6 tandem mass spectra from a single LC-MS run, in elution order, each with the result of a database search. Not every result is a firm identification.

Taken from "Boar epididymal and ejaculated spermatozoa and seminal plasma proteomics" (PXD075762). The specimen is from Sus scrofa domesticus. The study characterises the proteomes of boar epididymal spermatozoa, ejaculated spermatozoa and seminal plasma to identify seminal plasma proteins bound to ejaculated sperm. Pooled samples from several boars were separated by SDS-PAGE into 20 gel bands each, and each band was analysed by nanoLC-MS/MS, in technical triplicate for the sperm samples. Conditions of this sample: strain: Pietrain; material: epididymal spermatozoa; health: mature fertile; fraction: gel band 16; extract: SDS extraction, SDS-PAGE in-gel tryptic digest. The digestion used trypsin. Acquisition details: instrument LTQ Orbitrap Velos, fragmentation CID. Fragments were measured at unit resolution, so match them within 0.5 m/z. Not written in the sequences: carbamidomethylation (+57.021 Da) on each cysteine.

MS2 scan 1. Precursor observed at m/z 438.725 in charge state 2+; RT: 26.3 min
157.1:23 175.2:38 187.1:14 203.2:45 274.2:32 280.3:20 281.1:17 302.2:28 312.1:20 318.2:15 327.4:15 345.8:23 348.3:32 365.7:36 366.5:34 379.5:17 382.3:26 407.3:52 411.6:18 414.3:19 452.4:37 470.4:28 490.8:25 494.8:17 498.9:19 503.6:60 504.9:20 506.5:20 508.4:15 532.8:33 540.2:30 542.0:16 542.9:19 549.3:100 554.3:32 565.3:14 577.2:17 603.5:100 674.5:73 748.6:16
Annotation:
y3	407.3
y4	506.5
y5	603.5
y6	674.5
b2	203.2
b3	274.2
b5	470.4
b5-H2O	452.4
b6-H2O	549.3
a2	175.2
Putative peptide: SDAPVPYK (high)
Share of listed intensity explained: 43%

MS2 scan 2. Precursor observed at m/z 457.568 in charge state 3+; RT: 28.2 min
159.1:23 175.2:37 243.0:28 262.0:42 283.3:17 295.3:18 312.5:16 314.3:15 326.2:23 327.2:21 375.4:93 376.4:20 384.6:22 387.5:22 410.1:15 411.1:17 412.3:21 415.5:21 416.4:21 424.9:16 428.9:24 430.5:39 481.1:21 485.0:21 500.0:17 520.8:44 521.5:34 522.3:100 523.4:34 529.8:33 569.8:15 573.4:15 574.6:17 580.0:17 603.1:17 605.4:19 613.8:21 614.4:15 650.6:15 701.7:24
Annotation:
y1	175.2
y2	262.0
y3	375.4
y4	522.3
y5	650.6
y8++	520.8
y9++	613.8
immonium W	159.1
y3 iso1	376.4
y4 iso1	523.4
Putative peptide: GSWKM(ox)DKFLSR (very high)
Share of listed intensity explained: 41%

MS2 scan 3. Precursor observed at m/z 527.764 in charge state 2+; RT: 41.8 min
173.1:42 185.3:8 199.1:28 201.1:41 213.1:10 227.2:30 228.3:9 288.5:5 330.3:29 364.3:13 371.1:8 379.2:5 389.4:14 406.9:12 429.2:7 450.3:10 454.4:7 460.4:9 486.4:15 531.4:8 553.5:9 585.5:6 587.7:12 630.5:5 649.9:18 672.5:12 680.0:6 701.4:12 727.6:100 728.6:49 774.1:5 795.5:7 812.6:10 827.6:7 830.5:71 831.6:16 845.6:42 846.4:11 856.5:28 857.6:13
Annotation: no assignments
Putative peptide: not identified

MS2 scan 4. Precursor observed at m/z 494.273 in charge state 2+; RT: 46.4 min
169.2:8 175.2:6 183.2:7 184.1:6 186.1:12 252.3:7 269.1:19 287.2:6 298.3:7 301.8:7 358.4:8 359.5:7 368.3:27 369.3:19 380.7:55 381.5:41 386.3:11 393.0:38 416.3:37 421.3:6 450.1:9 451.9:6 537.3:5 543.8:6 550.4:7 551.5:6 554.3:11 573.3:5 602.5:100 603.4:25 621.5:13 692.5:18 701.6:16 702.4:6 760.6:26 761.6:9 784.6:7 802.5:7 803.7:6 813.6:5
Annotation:
y1	175.2
y4	416.3
y5	602.5
y5++	301.8
y6	701.6
y7	802.5
b2	186.1
b3	287.2
b4	386.3
b8	813.6
y7-H2O	784.6
y7-H2O++	393.0
y8-H2O++	450.1
b2-NH3	169.2
b3-H2O	269.1
b4-H2O	368.3
b5-H2O	554.3
y5 iso1	603.4
Putative peptide: ANTVWGALR (very high)
Share of listed intensity explained: 56%

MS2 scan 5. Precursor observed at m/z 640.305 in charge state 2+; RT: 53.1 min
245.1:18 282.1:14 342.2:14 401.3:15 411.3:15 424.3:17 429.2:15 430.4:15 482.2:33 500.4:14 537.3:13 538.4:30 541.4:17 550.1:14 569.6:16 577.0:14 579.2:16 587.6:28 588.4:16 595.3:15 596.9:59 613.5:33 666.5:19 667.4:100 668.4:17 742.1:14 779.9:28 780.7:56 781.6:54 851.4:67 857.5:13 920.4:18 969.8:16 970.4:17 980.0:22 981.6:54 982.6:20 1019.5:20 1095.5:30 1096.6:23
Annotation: no assignments
Putative peptide: unassigned

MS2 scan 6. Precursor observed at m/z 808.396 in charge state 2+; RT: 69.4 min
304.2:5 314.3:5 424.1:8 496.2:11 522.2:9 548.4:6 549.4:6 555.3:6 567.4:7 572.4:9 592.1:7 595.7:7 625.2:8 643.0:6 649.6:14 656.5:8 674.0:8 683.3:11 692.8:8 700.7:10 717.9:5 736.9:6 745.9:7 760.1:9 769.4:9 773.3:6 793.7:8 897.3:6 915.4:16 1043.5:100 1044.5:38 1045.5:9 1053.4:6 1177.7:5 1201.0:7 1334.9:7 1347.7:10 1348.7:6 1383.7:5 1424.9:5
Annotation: no assignments
Putative peptide: unassigned